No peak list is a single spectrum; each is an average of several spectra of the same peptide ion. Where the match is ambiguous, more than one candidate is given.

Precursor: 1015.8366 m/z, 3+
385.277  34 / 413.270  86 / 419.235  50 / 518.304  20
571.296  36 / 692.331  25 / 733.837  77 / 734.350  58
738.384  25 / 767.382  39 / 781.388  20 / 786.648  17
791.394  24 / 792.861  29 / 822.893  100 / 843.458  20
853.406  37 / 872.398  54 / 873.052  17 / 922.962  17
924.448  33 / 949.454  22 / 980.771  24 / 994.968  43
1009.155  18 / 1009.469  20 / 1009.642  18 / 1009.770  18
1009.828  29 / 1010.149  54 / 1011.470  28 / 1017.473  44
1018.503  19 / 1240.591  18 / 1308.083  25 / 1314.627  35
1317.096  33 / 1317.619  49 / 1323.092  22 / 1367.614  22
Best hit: SLLVW[Oxidation]DLTNPVHSTPESGATADYGVPFR
Match confidence: probable
PTMs: oxidation on W5
Molecular formula: C137H205N35O44
Bond coverage: 9 of 27
Explained peaks: 413.270 = b4; 733.837 = y14(2+); 734.350 = y14(2+) iso1; 1010.149 = p-17(3+); 419.235 = y3; 1317.619 = y24(2+) iso1; 853.406 = y7; 385.277 = a4; 924.448 = y8; 1317.096 = y24(2+); 1009.828 = p-18(3+); 738.384 = y6; 1308.083 = y24-18(2+); 781.388 = b14-18(2+); 518.304 = y4; 843.458 = b7; 1240.591 = y12

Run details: In terms of species, the sample is from Zea mays. Fragmentation mode: CID.